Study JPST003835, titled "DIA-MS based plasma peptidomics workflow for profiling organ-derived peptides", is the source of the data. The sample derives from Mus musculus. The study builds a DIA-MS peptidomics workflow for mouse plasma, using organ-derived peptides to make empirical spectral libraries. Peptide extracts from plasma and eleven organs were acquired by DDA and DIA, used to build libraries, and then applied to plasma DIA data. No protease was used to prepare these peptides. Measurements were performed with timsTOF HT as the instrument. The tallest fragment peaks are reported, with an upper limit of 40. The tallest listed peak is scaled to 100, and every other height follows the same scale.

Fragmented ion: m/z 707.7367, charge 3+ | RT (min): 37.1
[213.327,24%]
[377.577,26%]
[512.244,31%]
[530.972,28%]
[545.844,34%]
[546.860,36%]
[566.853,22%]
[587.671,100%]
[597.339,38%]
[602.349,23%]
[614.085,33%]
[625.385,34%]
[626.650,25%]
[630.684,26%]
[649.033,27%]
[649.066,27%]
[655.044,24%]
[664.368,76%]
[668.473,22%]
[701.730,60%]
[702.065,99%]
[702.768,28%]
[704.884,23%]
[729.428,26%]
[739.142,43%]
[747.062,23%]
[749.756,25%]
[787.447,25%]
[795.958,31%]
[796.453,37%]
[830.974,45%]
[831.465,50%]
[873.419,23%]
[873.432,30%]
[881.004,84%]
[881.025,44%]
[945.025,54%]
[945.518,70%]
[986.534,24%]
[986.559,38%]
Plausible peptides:
1. SAPPKLASLKGVVPEDAVETL	tentative
Neutral mass: 2120.188 Da
Labelled peaks: y8 = 873.419, y19^3 = 655.044, b17^2 = 830.974, b19^2 = 945.025, b15-NH3^2 = 729.428, b20-H2O^2 = 986.534, precursor-H2O^3 = 701.730, precursor-NH3^3 = 702.065, b19^2 iso1 = 945.518